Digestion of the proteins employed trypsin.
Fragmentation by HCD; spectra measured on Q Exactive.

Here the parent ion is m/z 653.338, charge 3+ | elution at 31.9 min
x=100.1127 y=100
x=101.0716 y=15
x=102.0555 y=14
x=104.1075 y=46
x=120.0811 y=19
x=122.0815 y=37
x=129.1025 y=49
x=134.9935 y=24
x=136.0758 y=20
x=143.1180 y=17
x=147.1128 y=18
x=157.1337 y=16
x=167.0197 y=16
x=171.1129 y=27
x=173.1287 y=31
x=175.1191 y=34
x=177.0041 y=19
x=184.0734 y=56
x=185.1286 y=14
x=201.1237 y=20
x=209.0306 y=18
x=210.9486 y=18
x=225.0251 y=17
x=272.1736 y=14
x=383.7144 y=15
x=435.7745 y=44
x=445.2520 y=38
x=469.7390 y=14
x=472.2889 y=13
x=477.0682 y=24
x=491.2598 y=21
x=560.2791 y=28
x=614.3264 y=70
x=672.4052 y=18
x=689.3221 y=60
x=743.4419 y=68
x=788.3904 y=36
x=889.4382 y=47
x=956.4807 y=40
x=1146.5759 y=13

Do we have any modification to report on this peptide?
Modifications to report: none.

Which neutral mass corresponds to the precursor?
In daltons, 1956.992, from (m/z − 1.00728) × 3.

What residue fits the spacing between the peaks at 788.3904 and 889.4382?
Here the gap is 101.0478, a match for threonine (T) with its residue mass of 101.0477.

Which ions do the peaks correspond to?
y1 175.1191, y4 445.2520, y5 560.2791, y6 689.3221, y7 788.3904, y8 889.4382, y11 1146.5759, b5 614.3264, b9 956.4807, b9-H2O++ 469.7390, Q immonium 101.0716, E immonium 102.0555

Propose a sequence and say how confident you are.
RLETNPTSGLTVEDAAQR
Reliability: confident, 99%

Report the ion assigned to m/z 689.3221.
The peak at m/z 689.3221 comes from y6, that is, the last 6 residues (EDAAQR), charge 1+.

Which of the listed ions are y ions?
y1, y4, y5, y6, y7, y8 and y11.

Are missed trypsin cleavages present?
The sequence shows 1: after R1.